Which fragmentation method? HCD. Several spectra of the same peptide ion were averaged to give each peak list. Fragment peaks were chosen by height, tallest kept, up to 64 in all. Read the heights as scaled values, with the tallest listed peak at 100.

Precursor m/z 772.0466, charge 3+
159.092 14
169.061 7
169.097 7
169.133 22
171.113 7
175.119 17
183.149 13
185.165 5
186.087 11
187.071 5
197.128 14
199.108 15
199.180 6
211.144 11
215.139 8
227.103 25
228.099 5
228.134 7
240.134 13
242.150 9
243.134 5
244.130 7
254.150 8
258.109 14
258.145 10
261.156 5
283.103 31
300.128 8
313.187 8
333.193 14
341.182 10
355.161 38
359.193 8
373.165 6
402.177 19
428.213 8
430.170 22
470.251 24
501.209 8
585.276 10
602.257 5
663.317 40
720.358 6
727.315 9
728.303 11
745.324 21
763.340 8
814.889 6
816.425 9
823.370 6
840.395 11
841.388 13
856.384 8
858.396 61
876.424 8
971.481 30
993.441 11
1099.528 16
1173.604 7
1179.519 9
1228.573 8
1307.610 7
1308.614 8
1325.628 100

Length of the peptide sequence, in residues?
The peptide is 20 residues long.

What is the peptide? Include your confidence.
QGNFATGSLIPEQISWDHWK 99%

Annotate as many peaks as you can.
1325.628 (y10); 858.396 (y6); 663.317 (y10²⁺); 355.161 (internal PEQ); 283.103 (b3-NH3); 971.481 (y7); 227.103 (internal PE); 470.251 (y3); 430.170 (b4-NH3); 745.324 (b8-H2O); 1099.528 (y8); 199.108 (internal PE-CO); 333.193 (y2); 258.109 (internal EQ); 159.092 (immonium W); 240.134 (internal GSL-H2O); 183.149 (internal IP-CO); 186.087 (b2); 840.395 (y6-H2O); 211.144 (internal IP); 258.145 (internal GSL); 585.276 (y4); 242.150 (internal QI); 300.128 (b3); 1228.573 (y9); 501.209 (b5-NH3); 876.424 (b9); 763.340 (b8); 359.193 (internal TGSL); 1308.614 (y10-NH3); 1307.610 (y10-H2O); 169.061 (b2-NH3); 602.257 (b6-NH3)

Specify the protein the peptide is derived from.
Maltose/maltodextrin transport system permease protein MalG (malG, P68183), residues 41 to 60.

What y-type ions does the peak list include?
y2, y3, y4, y6, y7, y8, y9 and y10.

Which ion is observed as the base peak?
That's y10 at m/z 1325.628, in other words the last 10 residues (PEQISWDHWK), charge 1+.